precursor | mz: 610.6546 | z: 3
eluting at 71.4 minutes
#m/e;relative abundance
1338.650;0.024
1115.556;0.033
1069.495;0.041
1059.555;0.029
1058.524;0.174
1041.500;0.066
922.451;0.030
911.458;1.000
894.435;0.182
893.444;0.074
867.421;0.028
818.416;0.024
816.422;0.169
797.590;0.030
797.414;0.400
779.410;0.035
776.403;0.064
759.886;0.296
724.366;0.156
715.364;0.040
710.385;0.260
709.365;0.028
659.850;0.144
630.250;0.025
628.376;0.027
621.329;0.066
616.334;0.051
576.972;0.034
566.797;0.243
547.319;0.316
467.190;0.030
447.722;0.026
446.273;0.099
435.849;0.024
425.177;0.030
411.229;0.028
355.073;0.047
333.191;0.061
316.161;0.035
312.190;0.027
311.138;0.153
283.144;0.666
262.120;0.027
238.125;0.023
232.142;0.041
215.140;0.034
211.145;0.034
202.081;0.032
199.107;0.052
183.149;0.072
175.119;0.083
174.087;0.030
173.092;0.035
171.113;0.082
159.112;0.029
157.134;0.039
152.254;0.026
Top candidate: TPLAESVPYGEAVANRR
P(correct): 0.90
PTMs: none | Theoretical neutral mass: 1828.9432 Da | Error: -0.6 ppm | Backbone bonds with an ion: 8 of 16 | Measured neutral mass: 1828.942 Da
Matched peaks:
171.113	a2+
175.119	y1+
199.107	b2+
312.190	b3+
566.797	y10++
576.972	y16+++
616.334	y11++
659.850	y12++
715.364	y13-H2O++
724.366	y13++
759.886	y14++
816.422	y15++
1115.556	y10-NH3+
Likely also present: YFNSYTLTGR, 2+, precursor 611.30. Ions: y2+ 232.142, b2+ 311.138, y4+ 446.273, y5+ 547.319, y6+ 710.385, y7+ 797.414, y8+ 911.458, y9+ 1058.524

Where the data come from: The sample was taken from Mus musculus. Digestion was done with trypsin. Mass spectrometer Orbitrap Exploris 480, fragmentation HCD.